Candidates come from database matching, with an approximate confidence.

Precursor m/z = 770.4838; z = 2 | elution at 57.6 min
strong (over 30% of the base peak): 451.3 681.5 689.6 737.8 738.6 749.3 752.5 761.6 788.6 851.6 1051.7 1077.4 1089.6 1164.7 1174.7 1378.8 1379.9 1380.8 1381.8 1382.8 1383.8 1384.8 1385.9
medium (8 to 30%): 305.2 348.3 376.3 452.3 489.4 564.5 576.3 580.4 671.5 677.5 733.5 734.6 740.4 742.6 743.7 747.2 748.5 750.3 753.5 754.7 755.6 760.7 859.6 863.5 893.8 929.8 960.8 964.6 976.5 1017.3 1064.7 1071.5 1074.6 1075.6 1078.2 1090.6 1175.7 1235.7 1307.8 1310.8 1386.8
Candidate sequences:
* [TMTpro]-AISLVATEK[TMTpro] (secure)
Formula: C57[13C]14H124N12[15N]4O20; Error: +0.1 ppm; Bond coverage: 8 of 8; Protein match: ATP-dependent RNA helicase DDX1 (DDX1, Q92499); Precursor neutral mass: 1538.953 Da
Peak identities: 348.3 (a1); 376.3 (b1); 451.3 (y1); 452.3 (y1 M+1); 489.4 (b2); 576.3 (b3); 580.4 (y2); 671.5 (b4-H2O); 681.5 (y3); 689.6 (b4); 752.5 (y4); 753.5 (y4 M+1); 761.6 (precursor-H2O²⁺); 788.6 (b5); 851.6 (y5); 859.6 (b6); 960.8 (b7); 964.6 (y6); 1051.7 (y7); 1089.6 (b8); 1090.6 (b8 M+1); 1164.7 (y8)

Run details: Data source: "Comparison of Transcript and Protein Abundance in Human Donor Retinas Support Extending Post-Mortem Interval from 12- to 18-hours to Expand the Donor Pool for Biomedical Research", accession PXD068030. Source species: Homo sapiens. The sample: material: retina (macular punch inferior to fovea); mixed in multiplex: post-mortem interval 12 h and 18 h, 7 donors; fraction: high pH fraction 31% acetonitrile. The protease used was trypsin. Run on Orbitrap Eclipse, fragmented with CID. MS2 resolution: low (0.5 m/z tolerance).